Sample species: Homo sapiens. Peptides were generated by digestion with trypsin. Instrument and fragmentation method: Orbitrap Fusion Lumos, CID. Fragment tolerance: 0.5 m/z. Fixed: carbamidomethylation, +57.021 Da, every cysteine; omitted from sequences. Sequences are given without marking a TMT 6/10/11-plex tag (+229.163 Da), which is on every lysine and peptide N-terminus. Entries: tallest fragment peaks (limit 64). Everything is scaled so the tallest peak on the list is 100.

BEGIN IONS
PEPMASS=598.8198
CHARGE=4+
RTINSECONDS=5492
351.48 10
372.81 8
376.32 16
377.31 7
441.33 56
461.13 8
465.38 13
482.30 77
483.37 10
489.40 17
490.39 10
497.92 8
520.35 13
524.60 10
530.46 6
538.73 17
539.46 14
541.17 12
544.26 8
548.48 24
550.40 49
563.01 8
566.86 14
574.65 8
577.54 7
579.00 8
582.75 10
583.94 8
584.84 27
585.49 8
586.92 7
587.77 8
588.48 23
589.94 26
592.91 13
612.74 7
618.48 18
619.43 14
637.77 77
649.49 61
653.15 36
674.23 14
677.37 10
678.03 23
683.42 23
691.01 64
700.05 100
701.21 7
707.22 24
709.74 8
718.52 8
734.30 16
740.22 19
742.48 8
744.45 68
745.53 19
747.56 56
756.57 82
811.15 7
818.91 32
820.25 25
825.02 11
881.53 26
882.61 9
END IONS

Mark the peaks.
441.33 = y7++ | 465.38 = b2-H2O or y4-NH3 | 482.30 = y4 | 497.92 = y8++ | 520.35 = b7++ | 548.48 = y9++ | 584.84 = b8++ | 637.77 = y16+++ or b14+++ | 649.49 = b9++ | 677.37 = y11++ | 700.05 = b10++ | 744.45 = y6 | 745.53 = y6 13C | 756.57 = b11++ | 825.02 = b12++ or y14-H2O++ | 881.53 = y7 | 882.61 = y7 13C

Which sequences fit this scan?
1) RPENSLLEETLHFDHAVR (confidence 0.99)

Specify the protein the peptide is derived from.
U3 small nucleolar ribonucleoprotein protein MPP10 (MPHOSPH10, O00566), residues 395 to 412.